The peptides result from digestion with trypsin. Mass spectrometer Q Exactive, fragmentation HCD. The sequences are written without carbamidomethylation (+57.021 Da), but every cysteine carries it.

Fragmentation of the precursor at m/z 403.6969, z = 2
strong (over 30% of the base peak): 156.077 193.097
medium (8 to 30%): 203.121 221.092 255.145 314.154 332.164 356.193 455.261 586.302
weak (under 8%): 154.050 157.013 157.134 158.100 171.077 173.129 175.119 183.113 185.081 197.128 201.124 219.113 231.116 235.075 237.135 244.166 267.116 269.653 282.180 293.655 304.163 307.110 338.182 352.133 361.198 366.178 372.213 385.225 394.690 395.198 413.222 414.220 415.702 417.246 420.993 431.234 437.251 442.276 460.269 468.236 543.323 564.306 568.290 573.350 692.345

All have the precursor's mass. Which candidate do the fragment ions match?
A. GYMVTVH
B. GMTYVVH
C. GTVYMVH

GYMVTVH, option A. For the b and y ions, the match counts are 8 for A, 2 for B and 2 for C.

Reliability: secure
Explained peaks: y1 at 156.077 | int. VT-CO at 173.129 | int. VT-H2O at 183.113 | a2 at 193.097 | int. VT at 201.124 | int. MV-CO at 203.121 | b2 at 221.092 | int. MV at 231.116 | y2-H2O at 237.135 | y2 at 255.145 | y5²⁺ at 293.655 | int. MVT-H2O at 314.154 | int. MVT at 332.164 | y3-H2O at 338.182 | b3 at 352.133 | y3 at 356.193 | y6-H2O²⁺ at 366.178 | prec-H2O²⁺ at 394.690 | int. MVTV at 431.234 | y4-H2O at 437.251 | y4 at 455.261 | y5-H2O at 568.290 | y5 at 586.302